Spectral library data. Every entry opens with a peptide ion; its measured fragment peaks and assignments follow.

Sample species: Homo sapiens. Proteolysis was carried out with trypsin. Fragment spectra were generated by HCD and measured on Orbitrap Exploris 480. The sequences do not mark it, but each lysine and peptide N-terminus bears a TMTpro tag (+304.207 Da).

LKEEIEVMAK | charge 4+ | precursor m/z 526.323
2116.067,2
1704.906,2
1195.695,7
1193.691,5
1190.677,9
1189.681,2
1168.700,2
1162.687,2
1067.653,2
1064.643,3
1061.640,2
1047.603,2
954.566,4
953.565,4
952.562,3
950.558,3
948.550,7
947.551,3
925.574,2
892.491,2
822.466,2
819.506,3
752.466,5 = y4
725.445,4 = b7(2+)
702.445,4
691.400,3 = int(KEE)
691.355,3
689.417,4
681.389,5
675.910,56 = b6(2+)
675.407,5
663.363,2
661.912,13
661.414,2
653.914,4
653.397,28 = y3
632.368,4
611.389,36 = b5(2+)
610.890,5
597.392,12
582.360,4
582.320,7
580.364,2
576.331,4
562.349,3 = int(KE)
562.316,8 = y7(2+)
554.846,100 = b4(2+)
554.344,14
552.369,4
548.375,2
540.849,16
540.350,3
522.357,73 = y2
521.354,5
519.346,4
508.341,3
504.348,3 = y2-H2O
490.325,27 = b3(2+)
490.296,3
489.824,4
476.328,6
476.280,2
461.306,2
451.320,75 = y1
436.256,2
433.274,10
425.804,22 = b2(2+)
425.303,3
418.298,12 = b1
406.262,3
405.313,2
388.288,14
376.252,2
362.236,2
327.706,2
305.215,26 = tag ion
259.093,2 = int(EE)
256.129,3
243.134,6 = int(EI)
241.082,4 = int(EE-H2O)
233.181,6
232.177,3
230.170,20
226.667,4
213.087,2
203.121,6
201.123,3
197.129,5
183.113,3
175.119,7
175.090,7
167.081,2
166.966,2
159.092,3
155.118,7
137.009,2
136.076,12
120.081,21
115.087,5
110.071,15
How sure: 99%

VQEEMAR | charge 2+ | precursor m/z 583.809
1130.189,2
1011.635,20
1011.495,14
1010.631,15
1009.633,3
1009.490,9
1006.479,14
1005.481,9
993.613,4
988.458,3
941.505,2
937.495,3
860.541,2
794.467,2
790.428,8 = b4
737.114,3
730.508,3
645.339,3
617.246,3
561.330,2
555.786,2
548.373,8
547.303,6
532.340,6 = b2
526.323,3
506.241,3 = y4
501.277,6
461.304,4
451.319,11
442.274,4
436.254,4
434.216,3
433.312,3
433.274,5
412.017,2
405.279,2
404.283,5 = b1
401.199,2
390.303,4
388.288,11
388.251,3
387.236,2
387.152,3
377.197,8 = y3
376.251,4
362.236,3
357.093,14
348.257,5
328.160,2
323.225,7
319.211,2
314.180,4
311.052,3
305.214,26 = tag ion
286.151,2
285.108,2
258.109,3
255.145,4
248.193,3
246.156,3 = y2
243.080,2
240.098,3
233.180,9
232.141,2
230.170,24
229.130,6 = y2-NH3
226.119,3
218.096,3
212.139,3
209.103,3
203.627,3
185.092,2
176.251,3
175.119,55 = y1
173.150,4
171.113,3
169.097,3
159.125,3
158.092,14 = y1-NH3
157.109,3 = y1-H2O
155.082,3
154.061,2
150.056,2
149.095,3
148.173,2
146.092,2
145.061,2
144.078,2
136.076,15
120.081,6
120.069,6
118.062,4
116.071,7
115.087,9
115.052,4
114.055,2
113.071,5
112.087,14 = R-NH3 immonium
111.068,2
110.071,100
How sure: 98%